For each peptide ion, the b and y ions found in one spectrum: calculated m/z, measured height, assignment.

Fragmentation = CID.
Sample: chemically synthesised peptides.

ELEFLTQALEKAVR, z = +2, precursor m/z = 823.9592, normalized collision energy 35
(274.187, 5) "y_2"
(345.224, 14) "y_3"
(372.177, 9) "b_3"
(473.319, 43) "y_4"
(508.298, 7) "y_9 2+"
(519.245, 9) "b_4"
(564.840, 11) "y_10 2+"
(602.362, 27) "y_5"
(632.329, 9) "b_5"
(638.375, 50) "y_11 2+"
(687.369, 2) "b_12 2+"
(702.896, 41) "y_12 2+"
(715.446, 39) "y_6"
(733.377, 5) "b_6"
(759.438, 18) "y_13 2+"
(786.483, 52) "y_7"
(861.435, 2) "b_7"
(914.542, 57) "y_8"
(932.472, 9) "b_8"
(1015.589, 100) "y_9"
(1045.556, 7) "b_9"
(1128.674, 39) "y_10"
(1174.599, 11) "b_10"
(1275.742, 18) "y_11"
(1373.731, 5) "b_12"
(1404.785, 5) "y_12"
(1472.800, 9) "b_13"

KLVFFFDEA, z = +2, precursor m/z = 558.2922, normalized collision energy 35
(219.098, 7) "y_2"
(242.186, 7) "b_2"
(244.665, 25) "b_4 2+"
(334.124, 16) "y_3"
(341.255, 63) "b_3"
(391.734, 15) "b_6 2+"
(449.247, 10) "b_7 2+"
(481.193, 63) "y_4"
(488.323, 62) "b_4"
(513.768, 86) "b_8 2+"
(628.261, 47) "y_5"
(635.392, 100) "b_5"
(775.330, 78) "y_6"
(782.460, 70) "b_6"
(874.398, 10) "y_7"
(897.487, 45) "b_7"
(1026.530, 51) "b_8"

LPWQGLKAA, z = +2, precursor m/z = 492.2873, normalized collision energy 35
(161.092, 5) "y_2"
(211.144, 6) "b_2"
(289.187, 8) "y_3"
(387.219, 20) "y_7 2+"
(397.223, 6) "b_3"
(402.271, 2) "y_4"
(412.245, 6) "b_7 2+"
(435.745, 100) "y_8 2+"
(447.763, 40) "b_8 2+"
(459.293, 19) "y_5"
(525.282, 7) "b_4"
(582.303, 4) "b_5"
(587.351, 7) "y_6"
(695.388, 15) "b_6"
(773.430, 25) "y_7"
(823.482, 18) "b_7"
(870.483, 7) "y_8"
(894.520, 1) "b_8"

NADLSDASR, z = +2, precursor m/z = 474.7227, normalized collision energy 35
(175.119, 5) "y_1"
(186.087, 19) "b_2"
(262.151, 9) "y_2"
(301.114, 53) "b_3"
(333.188, 9) "y_3"
(382.183, 5) "y_7 2+"
(414.198, 44) "b_4"
(417.701, 9) "y_8 2+"
(448.215, 47) "y_4"
(501.230, 9) "b_5"
(535.247, 100) "y_5"
(616.257, 5) "b_6"
(648.331, 47) "y_6"
(687.294, 5) "b_7"
(763.358, 47) "y_7"
(774.326, 2) "b_8"
(834.395, 5) "y_8"

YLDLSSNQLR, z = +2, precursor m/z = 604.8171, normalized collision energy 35
(175.119, 2) "y_1"
(277.155, 24) "b_2"
(288.203, 9) "y_2"
(392.182, 51) "b_3"
(416.262, 6) "y_3"
(466.743, 2) "y_8 2+"
(505.266, 19) "b_4"
(523.285, 3) "y_9 2+"
(530.305, 12) "y_4"
(592.298, 14) "b_5"
(617.337, 42) "y_5"
(679.330, 3) "b_6"
(704.369, 99) "y_6"
(793.373, 2) "b_7"
(817.453, 28) "y_7"
(921.431, 4) "b_8"
(932.480, 100) "y_8"
(1034.515, 7) "b_9"
(1045.564, 3) "y_9"

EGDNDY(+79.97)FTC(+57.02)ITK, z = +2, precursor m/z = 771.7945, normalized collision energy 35
(248.160, 38) "y_2"
(361.245, 35) "y_3"
(416.141, 47) "b_4"
(506.714, 1) "y_7 2+"
(521.275, 75) "y_4"
(531.168, 7) "b_5"
(621.249, 31) "y_9 2+"
(622.323, 100) "y_5"
(678.763, 15) "y_10 2+"
(707.273, 19) "y_11 2+"
(921.266, 6) "b_7"
(1012.421, 57) "y_7"
(1022.314, 8) "b_8"
(1127.448, 39) "y_8"
(1182.345, 5) "b_9"
(1241.491, 7) "y_9"
(1295.429, 8) "b_10"
(1396.476, 6) "b_11"
(1413.539, 1) "y_11"

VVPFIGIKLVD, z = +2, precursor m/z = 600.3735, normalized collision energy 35
(199.144, 2) "b_2"
(474.292, 2) "y_4"
(484.321, 4) "b_9 2+"
(501.305, 100) "y_9 2+"
(533.855, 24) "b_10 2+"
(556.349, 5) "b_5"
(587.376, 1) "y_5"
(644.398, 6) "y_6"
(726.455, 3) "b_7"
(757.482, 3) "y_7"
(967.634, 5) "b_9"
(1001.603, 12) "y_9"

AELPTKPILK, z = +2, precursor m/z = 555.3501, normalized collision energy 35
(201.087, 14) "b_2"
(260.197, 1) "y_2"
(314.171, 6) "b_3"
(398.768, 45) "y_7 2+"
(455.310, 100) "y_8 2+"
(470.334, 5) "y_4"
(519.832, 2) "y_9 2+"
(598.429, 2) "y_5"
(699.476, 7) "y_6"
(796.529, 76) "y_7"
(850.503, 3) "b_8"
(909.613, 5) "y_8"
(963.587, 4) "b_9"